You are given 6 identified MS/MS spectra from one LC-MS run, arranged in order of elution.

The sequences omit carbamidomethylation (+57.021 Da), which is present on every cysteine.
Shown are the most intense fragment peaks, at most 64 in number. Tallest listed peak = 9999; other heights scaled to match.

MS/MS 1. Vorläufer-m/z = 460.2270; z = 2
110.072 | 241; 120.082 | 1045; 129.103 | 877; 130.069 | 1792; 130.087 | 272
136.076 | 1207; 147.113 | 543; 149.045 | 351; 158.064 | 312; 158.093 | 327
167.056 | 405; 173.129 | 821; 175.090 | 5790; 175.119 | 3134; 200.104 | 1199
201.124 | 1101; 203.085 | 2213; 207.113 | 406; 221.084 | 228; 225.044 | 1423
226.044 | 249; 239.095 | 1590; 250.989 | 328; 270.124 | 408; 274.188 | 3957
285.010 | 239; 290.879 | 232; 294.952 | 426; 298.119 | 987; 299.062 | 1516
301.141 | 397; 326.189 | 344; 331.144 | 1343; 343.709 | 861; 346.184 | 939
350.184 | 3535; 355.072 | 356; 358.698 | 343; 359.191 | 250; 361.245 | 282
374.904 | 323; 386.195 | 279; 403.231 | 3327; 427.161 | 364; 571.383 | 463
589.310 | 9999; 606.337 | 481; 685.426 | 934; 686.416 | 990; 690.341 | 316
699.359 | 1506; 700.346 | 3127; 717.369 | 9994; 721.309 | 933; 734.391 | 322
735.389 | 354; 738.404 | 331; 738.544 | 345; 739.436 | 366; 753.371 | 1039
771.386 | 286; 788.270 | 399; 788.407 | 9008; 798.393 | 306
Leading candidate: MAQWEVR, firm
Observed mass: 918.439 Da
Annotated peaks:
589.310,y4
717.369,y5
788.407,y6
175.090,a2
274.188,y2
350.184,y5-H2O++
403.231,y3
175.119,y1
700.346,y5-NH3
203.085,b2
699.359,y5-H2O
331.144,b3
200.104,internal AQ
158.093,y1-NH3
771.386,y6-NH3
386.195,y6-NH3++
359.191,y5++

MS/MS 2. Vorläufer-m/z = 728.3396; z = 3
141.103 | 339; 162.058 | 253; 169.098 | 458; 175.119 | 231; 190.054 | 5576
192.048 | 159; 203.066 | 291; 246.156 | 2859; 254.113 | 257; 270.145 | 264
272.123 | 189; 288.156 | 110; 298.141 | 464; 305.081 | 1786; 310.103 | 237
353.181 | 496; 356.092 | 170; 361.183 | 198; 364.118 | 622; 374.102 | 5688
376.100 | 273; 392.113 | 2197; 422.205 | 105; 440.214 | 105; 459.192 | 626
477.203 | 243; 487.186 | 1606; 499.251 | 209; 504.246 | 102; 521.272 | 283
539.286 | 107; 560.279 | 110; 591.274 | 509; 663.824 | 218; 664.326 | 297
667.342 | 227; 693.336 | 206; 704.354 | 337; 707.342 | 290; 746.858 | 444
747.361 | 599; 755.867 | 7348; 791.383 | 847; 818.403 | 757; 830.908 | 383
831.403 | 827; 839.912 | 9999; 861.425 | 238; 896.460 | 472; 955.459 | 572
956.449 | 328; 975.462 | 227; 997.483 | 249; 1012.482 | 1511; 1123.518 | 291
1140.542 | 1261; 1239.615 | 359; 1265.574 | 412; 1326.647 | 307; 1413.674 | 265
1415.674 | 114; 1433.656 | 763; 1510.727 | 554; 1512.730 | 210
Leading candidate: [Acetyl]-M[Oxidation]DSIPAPSSVQGHNLTEDAR, firm
Observed mass: 2181.997 Da
Annotated peaks:
839.912,y16++
755.867,y14++
374.102,b3-H2O
190.054,b1
246.156,y2
392.113,b3
305.081,b2
487.186,b4-H2O
1012.482,y9
1140.542,y10
791.383,y15++
831.403,y16-NH3++
818.403,y7
364.118,a3
747.361,y14-H2O++ 13C
955.459,y8
1510.727,y14
591.274,y5
353.181,internal PAPS
896.460,y17++
169.098,internal PA
746.858,y14-H2O++
830.908,y16-H2O++
1239.615,y11
141.103,internal PA-CO
704.354,y6
1326.647,y12
664.326,y12++ 13C
203.066,internal DS
1123.518,y10-NH3
707.342,y13++
1413.674,y13
254.113,internal PSS-H2O
162.058,a1
997.483,y19++
175.119,y1
663.824,y12++
499.251,internal PSSVQ
361.183,y3
272.123,internal PSS
539.286,internal PAPSSV
440.214,internal PAPSS

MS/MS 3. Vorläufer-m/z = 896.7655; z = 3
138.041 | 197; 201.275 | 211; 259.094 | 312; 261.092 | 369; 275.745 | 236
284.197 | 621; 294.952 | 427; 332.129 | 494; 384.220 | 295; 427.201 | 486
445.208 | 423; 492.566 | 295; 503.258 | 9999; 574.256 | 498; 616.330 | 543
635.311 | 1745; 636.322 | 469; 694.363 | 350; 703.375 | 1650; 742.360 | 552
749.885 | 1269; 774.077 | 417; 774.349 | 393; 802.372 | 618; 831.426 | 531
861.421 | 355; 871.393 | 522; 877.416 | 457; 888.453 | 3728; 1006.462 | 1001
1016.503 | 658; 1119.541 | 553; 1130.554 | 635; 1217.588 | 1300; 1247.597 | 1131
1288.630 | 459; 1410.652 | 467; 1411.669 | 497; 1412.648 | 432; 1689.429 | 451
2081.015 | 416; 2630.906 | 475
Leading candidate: Q[Deamidated]MALEEVSVSDPLASNQGQSLPGSSR, firm
Observed mass: 2687.275 Da
Annotated peaks:
503.258,y5
888.453,y9
703.375,y7
1217.588,y12
749.885,y15++
1016.503,y10
1130.554,y11
802.372,b7
831.426,y8
871.393,b8-H2O
574.256,b5
332.129,b3
427.201,b4-H2O
1288.630,y13
445.208,b4
261.092,b2
259.094,internal EE

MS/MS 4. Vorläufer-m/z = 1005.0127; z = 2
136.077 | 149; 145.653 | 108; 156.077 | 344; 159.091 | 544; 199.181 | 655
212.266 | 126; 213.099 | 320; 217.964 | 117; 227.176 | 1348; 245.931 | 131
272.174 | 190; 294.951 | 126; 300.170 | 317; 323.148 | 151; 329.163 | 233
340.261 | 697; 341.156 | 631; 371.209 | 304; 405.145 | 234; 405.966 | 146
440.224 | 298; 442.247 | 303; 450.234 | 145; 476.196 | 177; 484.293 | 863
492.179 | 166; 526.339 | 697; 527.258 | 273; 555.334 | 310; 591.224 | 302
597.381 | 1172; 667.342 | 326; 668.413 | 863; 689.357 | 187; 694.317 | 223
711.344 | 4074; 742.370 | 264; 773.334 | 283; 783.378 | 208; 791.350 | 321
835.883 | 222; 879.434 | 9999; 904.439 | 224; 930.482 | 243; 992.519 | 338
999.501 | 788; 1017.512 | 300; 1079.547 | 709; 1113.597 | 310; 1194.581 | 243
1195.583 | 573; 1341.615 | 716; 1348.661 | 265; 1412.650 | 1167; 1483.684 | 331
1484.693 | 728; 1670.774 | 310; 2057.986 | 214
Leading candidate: LIIWAAM[Oxidation]DSIPAPSSVQGH, firm
Observed mass: 2008.011 Da
Annotated peaks:
879.434,y9
711.344,y7
227.176,b2
597.381,b5
1412.650,y14
484.293,internal IIWA
668.413,b6
999.501,b9-H2O
1341.615,y13
1079.547,y11
340.261,b3
526.339,b4
199.181,a2
341.156,y3
159.091,W immonium
156.077,y1
992.519,y10
1483.684,y15
213.099,y2
300.170,internal IW
371.209,internal IWA
442.247,internal IWAA
1017.512,b9
440.224,y4
527.258,y5
1348.661,y14-CH4SO
930.482,b8
1194.581,y12
405.145,internal AAM[Oxidation]D
329.163,internal WAA
694.317,y7-NH3
272.174,internal IW-CO
476.196,internal WAAM[Oxidation]
323.148,y3-H2O

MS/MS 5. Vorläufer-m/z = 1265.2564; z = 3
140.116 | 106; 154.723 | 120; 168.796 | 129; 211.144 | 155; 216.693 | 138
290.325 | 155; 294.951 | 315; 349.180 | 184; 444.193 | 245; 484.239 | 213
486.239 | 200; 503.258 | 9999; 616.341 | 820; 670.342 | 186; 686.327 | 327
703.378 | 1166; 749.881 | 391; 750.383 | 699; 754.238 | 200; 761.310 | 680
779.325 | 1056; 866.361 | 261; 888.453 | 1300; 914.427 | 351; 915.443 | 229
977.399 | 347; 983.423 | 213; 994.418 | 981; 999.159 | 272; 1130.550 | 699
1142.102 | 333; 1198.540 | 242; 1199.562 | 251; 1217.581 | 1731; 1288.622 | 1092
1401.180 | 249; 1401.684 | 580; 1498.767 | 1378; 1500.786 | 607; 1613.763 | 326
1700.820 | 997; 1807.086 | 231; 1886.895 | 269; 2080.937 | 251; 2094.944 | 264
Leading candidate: GYSEGDAVSQPQM[Oxidation]ALEEVSVSDPLASNQGQSLPGSSR, good
Observed mass: 3792.747 Da
Annotated peaks:
503.258,y5
1217.581,y12
1498.767,y15
888.453,y9
703.378,y7
1288.622,y13
779.325,b8
1700.820,y17
994.418,b10
616.341,y6
750.383,y15++ 13C
1130.550,y11
761.310,b8-H2O
1401.684,y14
749.881,y15++
977.399,b10-NH3
1613.763,y16
1886.895,y19
866.361,b9
1199.562,y12-H2O
444.193,internal PQM[Oxidation]A
486.239,y5-NH3
349.180,y3
211.144,internal PL

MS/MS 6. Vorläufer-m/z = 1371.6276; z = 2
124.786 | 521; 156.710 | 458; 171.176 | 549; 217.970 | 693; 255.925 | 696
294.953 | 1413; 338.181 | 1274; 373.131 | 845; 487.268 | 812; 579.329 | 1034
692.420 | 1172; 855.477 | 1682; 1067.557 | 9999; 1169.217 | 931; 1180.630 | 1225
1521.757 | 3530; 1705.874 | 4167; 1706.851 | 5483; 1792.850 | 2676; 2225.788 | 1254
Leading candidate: SSSVQEDSESPSPEDIPDYLLQYR selected as M+1, good
Observed mass: 2741.241 Da (M+1 peak)
Annotated peaks:
1067.557,y8
1705.874,y14
1521.757,y12
1792.850,y15
855.477,y6
338.181,y2
1180.630,y9
692.420,y5
579.329,y4

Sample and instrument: Origin (species): Homo sapiens. Tandem mass spectra were obtained by HCD.